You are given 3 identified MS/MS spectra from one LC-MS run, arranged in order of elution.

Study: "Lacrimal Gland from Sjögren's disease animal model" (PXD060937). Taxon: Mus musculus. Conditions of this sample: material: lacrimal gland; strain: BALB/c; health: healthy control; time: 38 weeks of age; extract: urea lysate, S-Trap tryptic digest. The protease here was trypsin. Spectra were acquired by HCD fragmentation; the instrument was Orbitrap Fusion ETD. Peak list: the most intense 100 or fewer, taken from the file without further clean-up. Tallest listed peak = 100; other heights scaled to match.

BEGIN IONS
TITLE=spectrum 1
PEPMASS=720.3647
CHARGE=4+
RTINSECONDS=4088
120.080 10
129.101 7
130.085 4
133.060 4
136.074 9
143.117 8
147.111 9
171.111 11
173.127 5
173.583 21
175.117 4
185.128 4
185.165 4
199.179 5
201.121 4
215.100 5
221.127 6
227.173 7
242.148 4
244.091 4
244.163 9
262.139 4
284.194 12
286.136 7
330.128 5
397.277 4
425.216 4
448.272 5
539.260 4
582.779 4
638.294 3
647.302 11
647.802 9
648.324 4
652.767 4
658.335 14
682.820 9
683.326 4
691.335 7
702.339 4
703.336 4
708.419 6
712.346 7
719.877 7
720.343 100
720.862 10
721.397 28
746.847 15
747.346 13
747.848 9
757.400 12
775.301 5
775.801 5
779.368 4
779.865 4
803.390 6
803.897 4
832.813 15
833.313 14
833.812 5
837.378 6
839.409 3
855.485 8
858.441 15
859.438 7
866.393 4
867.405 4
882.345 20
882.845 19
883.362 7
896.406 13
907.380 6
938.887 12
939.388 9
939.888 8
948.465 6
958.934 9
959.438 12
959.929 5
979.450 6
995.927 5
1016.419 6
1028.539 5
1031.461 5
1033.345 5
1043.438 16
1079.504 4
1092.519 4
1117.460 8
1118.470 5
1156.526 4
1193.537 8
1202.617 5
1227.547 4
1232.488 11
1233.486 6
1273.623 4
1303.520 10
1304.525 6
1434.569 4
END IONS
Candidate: KNHEEEVQGLEAQIASSGLTVEVDAPK [almost certain, 99%]
Fragment ions:
  129.101 y1-H2O
  130.085 y1-NH3
  147.111 y1
  244.163 y2
  286.136 VDA internal
  582.779 b10++
  647.302 b11++
  647.802 b11++ isotope
  658.335 y6
  682.820 b12++
  683.326 b12++ isotope
  746.847 b13++
  747.346 b13++ isotope
  747.848 b13++ 2nd isotope
  757.400 y7
  803.390 b14++
  803.897 b14++ isotope
  858.441 y8
  859.438 y8 isotope
  866.393 b7
  1202.617 y12

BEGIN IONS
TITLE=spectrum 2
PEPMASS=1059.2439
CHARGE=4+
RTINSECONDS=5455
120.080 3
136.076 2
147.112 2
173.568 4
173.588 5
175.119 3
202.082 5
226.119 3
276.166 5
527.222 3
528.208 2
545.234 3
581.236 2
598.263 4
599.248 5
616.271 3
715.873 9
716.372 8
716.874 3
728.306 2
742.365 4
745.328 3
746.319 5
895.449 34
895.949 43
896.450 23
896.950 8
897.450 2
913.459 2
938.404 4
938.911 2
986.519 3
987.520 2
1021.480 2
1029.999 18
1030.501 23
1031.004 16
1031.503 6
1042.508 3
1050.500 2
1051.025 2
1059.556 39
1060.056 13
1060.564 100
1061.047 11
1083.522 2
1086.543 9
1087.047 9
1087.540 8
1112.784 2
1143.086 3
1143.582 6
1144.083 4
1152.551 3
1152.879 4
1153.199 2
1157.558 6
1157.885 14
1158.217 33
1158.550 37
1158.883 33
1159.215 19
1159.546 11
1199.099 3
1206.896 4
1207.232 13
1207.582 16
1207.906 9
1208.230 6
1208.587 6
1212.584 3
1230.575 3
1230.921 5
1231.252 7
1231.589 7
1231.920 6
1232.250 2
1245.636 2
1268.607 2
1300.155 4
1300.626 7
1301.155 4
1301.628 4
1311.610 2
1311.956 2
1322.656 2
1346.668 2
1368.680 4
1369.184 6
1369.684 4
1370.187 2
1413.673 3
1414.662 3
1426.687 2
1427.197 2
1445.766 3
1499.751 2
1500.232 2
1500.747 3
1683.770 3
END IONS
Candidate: SNTGGQAFPQC[+45.9877]VFDHWQILPGDPFDNSSRPSQVVAETR [highly likely, 90%]
Fragment ions:
  120.080 imm. F
  175.119 y1
  202.082 b2
  276.166 y2
  527.222 b6-H2O
  528.208 b6-NH3
  545.234 b6
  598.263 b7-H2O
  599.248 b7-NH3
  616.271 b7
  715.873 y13++
  716.372 y13++ isotope
  716.874 y13++ 2nd isotope
  745.328 b8-H2O
  746.319 b8-NH3
  895.449 y16++
  895.949 y16++ isotope
  896.450 y16++ 2nd isotope
  896.950 y16++ 3rd isotope
  986.519 y9
  987.520 y9 isotope
  1021.480 y19-NH3++
  1029.999 y19++
  1030.501 y19++ isotope
  1031.004 y19++ 2nd isotope
  1031.503 y19++ 3rd isotope
  1086.543 y20++
  1087.047 y20++ isotope
  1087.540 y20++ 2nd isotope
  1143.086 y21++
  1143.582 y21++ isotope
  1144.083 y21++ 2nd isotope
  1157.885 y30+++
  1158.217 y30+++ isotope
  1158.550 y30+++ 2nd isotope
  1158.883 y30+++ 3rd isotope
  1206.896 y31+++
  1207.232 y31+++ isotope
  1230.575 y32+++
  1300.155 y23++
  1368.680 y24++
  1369.184 y24++ isotope
  1369.684 y24++ 2nd isotope
  1370.187 y24++ 3rd isotope
  1499.751 y26++

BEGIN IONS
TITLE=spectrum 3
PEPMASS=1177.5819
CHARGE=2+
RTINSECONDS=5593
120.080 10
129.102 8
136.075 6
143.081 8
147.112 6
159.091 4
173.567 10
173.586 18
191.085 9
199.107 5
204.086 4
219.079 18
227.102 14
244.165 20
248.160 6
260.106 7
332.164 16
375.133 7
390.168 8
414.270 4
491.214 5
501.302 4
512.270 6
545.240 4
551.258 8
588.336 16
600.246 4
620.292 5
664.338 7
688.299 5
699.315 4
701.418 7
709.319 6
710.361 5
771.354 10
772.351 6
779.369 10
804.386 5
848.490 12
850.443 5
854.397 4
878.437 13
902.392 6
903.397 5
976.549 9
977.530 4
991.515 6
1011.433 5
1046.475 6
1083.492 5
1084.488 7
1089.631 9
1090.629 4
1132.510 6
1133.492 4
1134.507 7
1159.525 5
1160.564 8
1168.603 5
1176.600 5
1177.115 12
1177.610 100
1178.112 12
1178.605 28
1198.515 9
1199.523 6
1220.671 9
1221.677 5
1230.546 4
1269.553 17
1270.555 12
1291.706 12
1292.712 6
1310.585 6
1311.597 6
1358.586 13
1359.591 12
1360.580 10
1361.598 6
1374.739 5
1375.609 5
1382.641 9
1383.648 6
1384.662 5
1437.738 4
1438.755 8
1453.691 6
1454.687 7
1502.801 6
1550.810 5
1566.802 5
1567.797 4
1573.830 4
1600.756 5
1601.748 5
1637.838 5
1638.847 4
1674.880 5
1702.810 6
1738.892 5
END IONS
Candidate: VAMQDATAQM[+15.9949]AMLQFISSGLPK [almost certain, 99%]
Fragment ions:
  120.080 imm. F
  129.102 y1-H2O
  147.112 y1
  244.165 y2
  375.133 MQD internal
  414.270 y4
  501.302 y5
  545.240 b5
  588.336 y6
  699.315 b7-H2O
  701.418 y7
  848.490 y8
  976.549 y9
  1089.631 y10
  1090.629 y10 isotope
  1134.507 b11
  1220.671 y11
  1221.677 y11 isotope
  1291.706 y12
  1292.712 y12 isotope
  1374.739 y13-CH4SO
  1438.755 y13
  1502.801 y14-CH4SO
  1566.802 y14
  1567.797 y14 isotope
  1637.838 y15
  1638.847 y15 isotope
  1674.880 y16-CH4SO
  1738.892 y16
Further peaks fit a co-eluting peptide: SMLFMQWGQIVDHDM[+15.9949]DFAPETEMGSDTYTK (3+, m/z 1176.17): b2 219.079, y2 248.160, b3 332.164, y4 512.270, y7 771.354, y8 902.392, y12 1358.586